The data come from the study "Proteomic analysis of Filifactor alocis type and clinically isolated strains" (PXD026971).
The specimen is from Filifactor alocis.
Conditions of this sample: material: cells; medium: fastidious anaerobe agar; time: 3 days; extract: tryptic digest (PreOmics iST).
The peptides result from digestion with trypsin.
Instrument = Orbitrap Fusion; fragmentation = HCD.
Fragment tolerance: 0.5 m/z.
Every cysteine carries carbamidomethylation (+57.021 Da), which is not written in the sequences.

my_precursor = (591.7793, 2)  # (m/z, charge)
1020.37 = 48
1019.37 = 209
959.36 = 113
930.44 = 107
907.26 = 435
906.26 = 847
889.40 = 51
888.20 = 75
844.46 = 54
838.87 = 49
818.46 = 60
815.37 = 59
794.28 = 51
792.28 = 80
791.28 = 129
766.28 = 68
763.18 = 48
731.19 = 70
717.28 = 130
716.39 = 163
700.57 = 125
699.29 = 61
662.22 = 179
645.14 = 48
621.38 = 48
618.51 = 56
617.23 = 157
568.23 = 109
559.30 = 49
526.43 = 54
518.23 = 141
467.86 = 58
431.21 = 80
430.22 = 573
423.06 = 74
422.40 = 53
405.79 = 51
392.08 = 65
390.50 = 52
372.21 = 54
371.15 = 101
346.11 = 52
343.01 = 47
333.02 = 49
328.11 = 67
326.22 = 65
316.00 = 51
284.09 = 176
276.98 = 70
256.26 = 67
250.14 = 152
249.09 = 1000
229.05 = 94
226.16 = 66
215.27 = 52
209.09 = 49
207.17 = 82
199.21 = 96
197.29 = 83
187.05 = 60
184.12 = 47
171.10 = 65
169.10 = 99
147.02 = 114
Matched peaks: 147.02: y1+ +K, 333.02: y2+ +W, 430.22: y3+ +P, 662.22: y5+ +TM, 791.28: y6+ +E, 906.26: y7+ +D, 1019.37: y8+ +I, 276.98: b2+ +YI, 392.08: b3+ +D, 316.00: y2-NH3+, 645.14: y5-NH3+, 249.09: a2+, 431.21: y3+ isotope, 792.28: y6+ isotope, 907.26: y7+ isotope, 1020.37: y8+ isotope
Rank 1: YIDETMPWK - 0.99
Modifications: none
Formula: C55H79N11O16S
Calculated monoisotopic mass: 1181.5427 Da
Error: +1.1 ppm
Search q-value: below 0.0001
Species: Filifactor alocis
Precursor neutral mass: 1181.544 Da
Residues the ladder does not order: T5-M6